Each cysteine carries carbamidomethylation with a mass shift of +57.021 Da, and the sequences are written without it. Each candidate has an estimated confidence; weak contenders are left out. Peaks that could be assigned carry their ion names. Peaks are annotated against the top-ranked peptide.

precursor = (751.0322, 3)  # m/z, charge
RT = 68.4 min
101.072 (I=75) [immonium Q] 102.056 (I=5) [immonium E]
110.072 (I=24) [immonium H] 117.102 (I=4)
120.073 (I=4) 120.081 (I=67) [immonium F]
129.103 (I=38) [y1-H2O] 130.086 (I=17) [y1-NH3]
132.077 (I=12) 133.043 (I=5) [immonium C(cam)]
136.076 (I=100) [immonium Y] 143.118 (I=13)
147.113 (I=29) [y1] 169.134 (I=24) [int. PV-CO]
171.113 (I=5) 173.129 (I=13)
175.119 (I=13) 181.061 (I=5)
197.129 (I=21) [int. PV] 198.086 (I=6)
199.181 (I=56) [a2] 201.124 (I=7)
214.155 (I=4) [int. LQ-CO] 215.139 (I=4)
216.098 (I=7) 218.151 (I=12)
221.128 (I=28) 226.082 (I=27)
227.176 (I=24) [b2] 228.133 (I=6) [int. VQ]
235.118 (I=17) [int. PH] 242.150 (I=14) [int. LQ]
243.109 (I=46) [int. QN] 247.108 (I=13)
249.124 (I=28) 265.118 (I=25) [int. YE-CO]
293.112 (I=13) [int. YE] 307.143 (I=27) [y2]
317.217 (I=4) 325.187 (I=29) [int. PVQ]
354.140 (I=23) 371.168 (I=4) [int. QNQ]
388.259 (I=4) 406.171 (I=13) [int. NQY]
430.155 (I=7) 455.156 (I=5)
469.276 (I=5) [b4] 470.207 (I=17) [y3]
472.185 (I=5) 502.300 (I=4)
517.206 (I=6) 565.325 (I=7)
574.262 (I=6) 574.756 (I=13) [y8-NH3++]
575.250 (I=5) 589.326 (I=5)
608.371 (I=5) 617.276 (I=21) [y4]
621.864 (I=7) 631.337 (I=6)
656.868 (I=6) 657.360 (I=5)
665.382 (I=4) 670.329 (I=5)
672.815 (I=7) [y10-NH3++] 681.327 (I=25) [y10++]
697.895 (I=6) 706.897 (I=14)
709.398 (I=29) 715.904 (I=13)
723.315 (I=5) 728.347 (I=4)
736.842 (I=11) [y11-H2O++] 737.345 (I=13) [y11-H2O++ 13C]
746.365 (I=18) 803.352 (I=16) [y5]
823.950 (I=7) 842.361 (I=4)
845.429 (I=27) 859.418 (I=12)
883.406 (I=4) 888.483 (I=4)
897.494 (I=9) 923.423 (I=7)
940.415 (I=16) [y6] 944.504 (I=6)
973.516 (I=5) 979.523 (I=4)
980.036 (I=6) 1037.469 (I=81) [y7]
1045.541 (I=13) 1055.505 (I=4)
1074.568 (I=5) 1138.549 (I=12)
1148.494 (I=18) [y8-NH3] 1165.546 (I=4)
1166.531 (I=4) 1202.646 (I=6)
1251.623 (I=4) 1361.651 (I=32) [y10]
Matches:
1. LLQNQYEPVQPHWFYCK via the M+1 peak, probability 0.90
Modified residues: only the fixed ones; Molecular formula: C106H148N26O27S; Monoisotopic mass: 2249.0728 Da; Explained intensity: 63%; Cleavages seen: 10 of 16; Source protein: SEC23-interacting protein (SEC23IP, Q9Y6Y8); Organism: Homo sapiens; Neutral mass: 2250.075 Da (M+1 peak); Order not fixed by the main ion series: Q3-N4, Q5-E7, P8-Q10

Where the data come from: Species sampled: Homo sapiens. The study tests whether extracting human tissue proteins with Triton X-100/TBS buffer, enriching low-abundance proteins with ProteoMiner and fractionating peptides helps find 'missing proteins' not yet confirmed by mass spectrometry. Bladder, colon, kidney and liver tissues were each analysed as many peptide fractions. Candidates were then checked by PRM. The sample: material: liver tissue; method: LC-MS/MS, Q Exactive HF. Ions fragmented via HCD.